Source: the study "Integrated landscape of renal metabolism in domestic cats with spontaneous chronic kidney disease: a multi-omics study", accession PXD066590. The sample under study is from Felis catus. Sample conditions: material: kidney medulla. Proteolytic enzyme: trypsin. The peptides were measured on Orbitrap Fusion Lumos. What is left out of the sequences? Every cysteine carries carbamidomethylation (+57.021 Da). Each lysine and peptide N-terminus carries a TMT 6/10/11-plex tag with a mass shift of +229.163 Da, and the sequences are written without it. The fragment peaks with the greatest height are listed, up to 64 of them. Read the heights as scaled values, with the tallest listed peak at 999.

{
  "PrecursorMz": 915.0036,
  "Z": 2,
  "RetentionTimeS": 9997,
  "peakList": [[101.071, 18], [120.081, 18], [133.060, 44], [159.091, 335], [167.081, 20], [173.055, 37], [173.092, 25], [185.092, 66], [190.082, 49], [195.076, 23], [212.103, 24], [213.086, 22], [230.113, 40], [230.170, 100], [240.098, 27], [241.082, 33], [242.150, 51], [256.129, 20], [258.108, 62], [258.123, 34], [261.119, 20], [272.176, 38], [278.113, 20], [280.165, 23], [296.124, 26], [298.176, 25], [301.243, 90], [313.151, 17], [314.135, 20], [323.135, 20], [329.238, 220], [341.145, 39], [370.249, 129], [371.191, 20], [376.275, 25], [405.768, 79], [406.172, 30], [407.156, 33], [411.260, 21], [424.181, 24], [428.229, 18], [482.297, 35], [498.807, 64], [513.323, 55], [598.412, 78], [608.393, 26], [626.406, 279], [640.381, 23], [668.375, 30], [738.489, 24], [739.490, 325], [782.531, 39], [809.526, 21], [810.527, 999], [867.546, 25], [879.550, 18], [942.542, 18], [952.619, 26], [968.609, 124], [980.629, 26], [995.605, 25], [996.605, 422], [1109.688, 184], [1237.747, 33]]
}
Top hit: VPSILAWIQETTAGN, probability 99%
Chemical formula: C80[13C]4H134N19[15N]O25; Monoisotopic mass: 1827.9934 Da; Error: -0.4 ppm; Bonds covered: 11 of 14; Observed mass: 1827.993 Da
Interpreted peaks: 101.071 [imm Q], 133.060 [y1], 159.091 [imm W], 167.081 [int PS-H2O], 173.055 [y2-NH3], 173.092 [int TA], 185.092 [int PS], 190.082 [y2], 212.103 [int TAG-H2O], 230.113 [int TAG], 230.170 [whole tag], 240.098 [int QE-H2O], 242.150 [int IQ], 258.108 [int QE], 258.123 [int AW], 261.119 [y3], 280.165 [int PSI-H2O], 298.176 [int PSI], 301.243 [a1], 329.238 [b1], 371.191 [int IQE], 411.260 [int PSIL], 428.229 [int WIQ], 482.297 [int PSILA], 513.323 [b3], 598.412 [a4], 608.393 [b4-H2O], 626.406 [b4], 668.375 [int PSILAW], 739.490 [b5], 782.531 [a6], 810.527 [b6], 968.609 [a7], 996.605 [b7], 1109.688 [b8], 1237.747 [b9]